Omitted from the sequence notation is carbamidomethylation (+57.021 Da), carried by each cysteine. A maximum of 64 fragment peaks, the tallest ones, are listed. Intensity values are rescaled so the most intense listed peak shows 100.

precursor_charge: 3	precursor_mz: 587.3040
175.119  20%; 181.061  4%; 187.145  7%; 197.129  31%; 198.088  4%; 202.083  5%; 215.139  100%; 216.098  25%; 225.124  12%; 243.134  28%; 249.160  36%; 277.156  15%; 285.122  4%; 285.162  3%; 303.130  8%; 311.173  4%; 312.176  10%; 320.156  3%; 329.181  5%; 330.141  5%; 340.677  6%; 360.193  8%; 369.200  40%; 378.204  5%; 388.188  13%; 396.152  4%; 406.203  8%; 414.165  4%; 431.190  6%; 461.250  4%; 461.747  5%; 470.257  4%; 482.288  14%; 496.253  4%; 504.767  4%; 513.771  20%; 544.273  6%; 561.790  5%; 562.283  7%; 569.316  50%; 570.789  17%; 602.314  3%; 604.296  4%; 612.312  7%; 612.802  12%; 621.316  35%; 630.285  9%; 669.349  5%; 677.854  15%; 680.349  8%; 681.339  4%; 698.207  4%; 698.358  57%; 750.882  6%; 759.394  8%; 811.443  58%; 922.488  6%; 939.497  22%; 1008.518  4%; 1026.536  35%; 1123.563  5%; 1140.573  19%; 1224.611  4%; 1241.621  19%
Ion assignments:
| m/z | ion |
|---|---|
| 175.119 | y1+ +R |
| 312.176 | y2+ +H |
| 369.200 | y3+ +G |
| 482.288 | y4+ +I |
| 569.316 | y5+ +S |
| 285.162 | y5++ |
| 698.358 | y6+ +E |
| 811.443 | y7+ +L |
| 939.497 | y8+ +Q |
| 470.257 | y8++ |
| 1026.536 | y9+ +S |
| 513.771 | y9++ |
| 1140.573 | y10+ +N |
| 570.789 | y10++ |
| 1241.621 | y11+ +T |
| 621.316 | y11++ |
| 677.854 | y12++ +L |
| 759.394 | y13++ +Y |
| 243.134 | b2+ +EL |
| 406.203 | b3+ +Y |
| 680.349 | y6-H2O+ |
| 681.339 | y6-NH3+ |
| 340.677 | y6-H2O++ |
| 922.488 | y8-NH3+ |
| 461.250 | y8-H2O++ |
| 461.747 | y8-NH3++ |
| 1008.518 | y9-H2O+ |
| 504.767 | y9-H2O++ |
| 1123.563 | y10-NH3+ |
| 561.790 | y10-H2O++ |
| 562.283 | y10-NH3++ |
| 1224.611 | y11-NH3+ |
| 612.312 | y11-H2O++ |
| 612.802 | y11-NH3++ |
| 669.349 | y12-NH3++ |
| 750.882 | y13-NH3++ |
| 225.124 | b2-H2O+ |
| 388.188 | b3-H2O+ |
| 602.314 | b5-H2O+ |
| 215.139 | a2+ |
| 378.204 | a3+ |
| 198.088 | internal TN-H2O |
| 202.083 | internal NS |
| 216.098 | internal TN |
| 249.160 | internal LY-CO |
| 277.156 | internal LY |
| 285.122 | internal TNS-H2O |
| 303.130 | internal TNS |
| 311.173 | internal LTN-H2O |
| 329.181 | internal LTN |
| 330.141 | internal NSQ |
| 431.190 | internal TNSQ |
Peptide matches:
- ELYLTNSQLESIGHR, confident
Chemical formula: C76H122N22O26 | Mass error: +0.1 ppm | Share of listed intensity explained: 90% | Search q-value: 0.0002 | Protein match: LRRCT domain-containing protein (RvY_01333-1, A0A1D1UQN1) | Position in protein: 92-106 | Protein's organism: Ramazzottius varieornatus

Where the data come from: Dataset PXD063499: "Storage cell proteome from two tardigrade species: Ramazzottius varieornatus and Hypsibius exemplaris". The study covers Ramazzottius varieornatus and Hypsibius exemplaris. The sample: material: storage cells; treatment: starved 48 h. Proteolytic enzyme: trypsin. Spectra were acquired by HCD fragmentation; the instrument was Orbitrap Exploris 480.